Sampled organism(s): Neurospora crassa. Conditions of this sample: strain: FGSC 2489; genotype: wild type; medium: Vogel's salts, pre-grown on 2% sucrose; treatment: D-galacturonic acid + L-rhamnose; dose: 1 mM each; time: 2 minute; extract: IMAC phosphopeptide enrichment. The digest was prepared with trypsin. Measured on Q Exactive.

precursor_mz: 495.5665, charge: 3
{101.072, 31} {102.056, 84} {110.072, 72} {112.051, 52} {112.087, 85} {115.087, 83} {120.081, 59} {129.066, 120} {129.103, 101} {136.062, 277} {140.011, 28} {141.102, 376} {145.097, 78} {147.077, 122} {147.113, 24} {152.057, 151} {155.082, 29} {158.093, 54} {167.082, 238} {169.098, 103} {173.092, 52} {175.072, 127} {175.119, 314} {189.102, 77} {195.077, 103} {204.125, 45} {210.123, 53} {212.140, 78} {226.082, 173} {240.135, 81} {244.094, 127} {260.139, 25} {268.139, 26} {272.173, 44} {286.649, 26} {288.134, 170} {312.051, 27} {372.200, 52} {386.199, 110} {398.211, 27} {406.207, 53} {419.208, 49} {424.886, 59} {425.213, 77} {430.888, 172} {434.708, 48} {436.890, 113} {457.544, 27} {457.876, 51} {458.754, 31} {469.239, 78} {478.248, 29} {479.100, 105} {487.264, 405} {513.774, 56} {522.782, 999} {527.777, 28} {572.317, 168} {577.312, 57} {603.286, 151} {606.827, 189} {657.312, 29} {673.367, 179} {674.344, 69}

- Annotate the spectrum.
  {"internal AG-CO": 101.072, "imm R-NH3": 112.087, "internal AG": 129.066, "a2": 147.077, "internal PG": 155.082, "y1-NH3": 158.093, "b2": 175.072, "y1": 175.119, "b3-H3PO4": 244.094, "internal AGSR": 372.200, "y4": 406.207, "y9(2+)": 458.754, "y10(2+)": 487.264, "y11-H2O(2+)": 513.774, "y11(2+)": 522.782, "y12(2+)": 572.317, "y13-H3PO4(2+)": 606.827, "y7": 673.367}

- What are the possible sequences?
  - SSS[+79.9663]VAGSRPGLSGSR	very high